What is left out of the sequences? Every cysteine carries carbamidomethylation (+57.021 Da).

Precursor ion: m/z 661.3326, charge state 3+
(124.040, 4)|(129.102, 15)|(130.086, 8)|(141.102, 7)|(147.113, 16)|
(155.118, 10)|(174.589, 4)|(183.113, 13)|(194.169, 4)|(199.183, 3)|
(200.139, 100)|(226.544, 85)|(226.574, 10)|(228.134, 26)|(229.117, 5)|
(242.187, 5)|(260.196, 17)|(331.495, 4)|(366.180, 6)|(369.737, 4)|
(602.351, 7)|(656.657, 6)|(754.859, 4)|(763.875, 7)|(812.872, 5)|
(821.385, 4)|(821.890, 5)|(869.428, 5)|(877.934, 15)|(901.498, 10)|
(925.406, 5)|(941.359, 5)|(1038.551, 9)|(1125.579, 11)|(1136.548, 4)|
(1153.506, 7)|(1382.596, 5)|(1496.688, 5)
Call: NILDESNASHAEVLNDIK, high
Formula: C83H136N24O32 | Precursor mass error: +0.4 ppm | Share of listed intensity explained: 58% | Bonds covered: 9 of 17 | Protein: NAD-specific glutamate dehydrogenase (FOMPIDRAFT_1023833, S8E6H1) | Protein positions: 367-384
Ion assignments: y1 147.11; y2 260.20; y5 602.35; y8 901.50; y9 1038.55; y10 1125.58; y14²⁺ 763.88; y15²⁺ 821.39; y16²⁺ 877.93; b2 228.13; y1-H2O 129.10; y1-NH3 130.09; y2-H2O 242.19; y15-NH3²⁺ 812.87; y16-NH3²⁺ 869.43; a2 200.14; int(LD) 229.12; y15²⁺ M+1 821.89

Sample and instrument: Sampled organism(s): Fomitopsis pinicola. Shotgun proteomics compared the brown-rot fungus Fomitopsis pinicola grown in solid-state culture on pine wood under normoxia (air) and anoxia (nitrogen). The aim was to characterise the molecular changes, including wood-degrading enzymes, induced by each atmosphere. The proteins were cleaved with trypsin. The data come from Orbitrap Exploris 480.